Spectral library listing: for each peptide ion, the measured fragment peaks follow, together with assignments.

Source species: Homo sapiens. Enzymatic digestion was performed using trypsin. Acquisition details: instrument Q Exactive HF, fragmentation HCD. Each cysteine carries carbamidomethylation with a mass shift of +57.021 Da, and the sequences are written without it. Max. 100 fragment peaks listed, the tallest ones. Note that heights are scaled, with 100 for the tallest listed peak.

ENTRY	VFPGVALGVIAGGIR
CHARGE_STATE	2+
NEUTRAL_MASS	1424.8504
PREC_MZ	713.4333
# m/z (Th), Relative intensity (%), ion
120.081, 9, imm(F)
129.110, 100, 
131.082, 2, 
136.076, 4, 
146.137, 9, 
155.081, 13, 
158.093, 3, y1-NH3
159.077, 3, 
173.129, 10, 
175.119, 25, y1
183.113, 4, 
185.056, 3, 
191.158, 9, 
192.143, 2, 
199.181, 4, 
201.123, 14, 
203.067, 3, 
219.149, 7, a2
226.154, 4, 
227.176, 2, 
229.119, 3, 
243.134, 3, 
245.168, 5, 
247.144, 2, b2
254.150, 12, 
256.092, 3, 
259.221, 10, 
285.164, 8, 
286.147, 3, 
287.134, 3, 
287.215, 7, 
289.158, 4, 
296.197, 23, 
297.196, 7, 
298.141, 2, 
302.190, 6, 
303.174, 6, 
304.161, 77, 
314.208, 10, 
316.208, 2, 
320.201, 2, 
325.187, 13, 
347.255, 9, 
360.195, 5, 
375.251, 2, 
389.692, 5, 
398.246, 4, 
399.295, 4, 
402.243, 11, y4
403.242, 3, 
410.276, 4, 
416.258, 9, 
419.189, 6, 
425.246, 4, 
427.294, 3, 
433.285, 3, 
438.271, 4, 
443.252, 4, 
458.288, 19, 
460.343, 5, 
473.282, 5, y5
475.224, 2, 
476.298, 8, 
490.224, 29, 
529.348, 4, 
538.325, 2, 
556.335, 4, 
571.374, 4, 
575.367, 7, 
586.367, 8, y6
588.227, 2, 
589.384, 7, 
590.367, 7, y13²⁺
598.362, 6, 
605.252, 47, 
616.374, 4, 
685.434, 5, y7
702.469, 6, 
711.451, 3, 
729.463, 7, 
742.457, 26, y8
746.486, 6, 
771.489, 5, 
778.375, 33, 
789.499, 5, 
849.413, 45, 
855.540, 14, y9
884.572, 3, 
902.587, 9, 
920.451, 13, 
926.579, 18, y10
989.475, 3, 
1007.481, 19, 
1025.646, 2, y11
1082.673, 5, y12
1104.493, 4, 
1122.509, 20, 
1179.724, 9, y13
1217.596, 2, 
1235.594, 7, 
//
Estimated probability: 99%

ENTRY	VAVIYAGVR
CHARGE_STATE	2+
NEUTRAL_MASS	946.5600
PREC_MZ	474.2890
# m/z (Th), Relative intensity (%), ion
110.072, 74, 
112.087, 3, imm(R-NH3)
115.087, 4, 
116.071, 3, 
119.049, 5, 
120.081, 12, 
128.104, 8, 
129.110, 75, 
133.043, 2, 
136.076, 100, imm(Y)
142.123, 3, 
143.118, 30, a2
146.137, 4, 
156.077, 52, 
157.109, 2, y1-H2O
158.092, 9, y1-NH3
159.092, 4, 
166.061, 3, 
169.097, 4, 
169.134, 3, 
171.113, 44, b2
175.119, 47, y1
185.165, 16, 
187.144, 14, 
192.143, 3, 
197.129, 4, 
199.181, 3, 
200.138, 3, 
201.123, 4, 
204.081, 5, 
207.113, 9, 
209.103, 4, 
213.160, 6, 
215.139, 6, 
223.353, 4, 
225.098, 5, 
225.160, 9, 
227.116, 9, 
231.153, 3, 
232.075, 3, 
235.108, 3, 
240.134, 2, 
249.098, 2, 
249.159, 30, 
251.150, 4, 
255.145, 6, 
257.160, 3, y2-NH3
259.221, 11, 
270.182, 12, b3
272.139, 2, 
272.172, 25, 
274.188, 5, y2
276.184, 10, 
277.154, 8, 
287.216, 2, 
288.173, 4, 
288.204, 4, 
293.211, 2, 
301.761, 3, 
314.183, 5, y3-NH3
322.116, 3, 
331.209, 6, y3
340.125, 7, 
344.235, 3, 
352.195, 4, 
359.176, 6, 
361.196, 3, 
363.199, 3, 
368.226, 2, 
385.258, 5, 
387.271, 8, 
398.199, 4, 
402.245, 15, y4
417.336, 3, 
442.276, 3, 
449.191, 3, 
456.235, 3, 
457.220, 5, 
458.231, 3, 
482.273, 2, 
483.268, 2, 
486.300, 4, 
499.297, 11, 
534.342, 10, 
548.283, 4, y5-NH3
565.309, 49, y5
599.387, 3, 
618.335, 9, 
668.339, 2, 
672.425, 15, 
678.393, 42, y6
683.393, 3, 
686.327, 5, 
706.458, 3, 
713.436, 7, 
716.351, 2, 
717.401, 6, 
775.413, 2, 
777.462, 23, y7
848.499, 11, y8
//
Estimated probability: 99%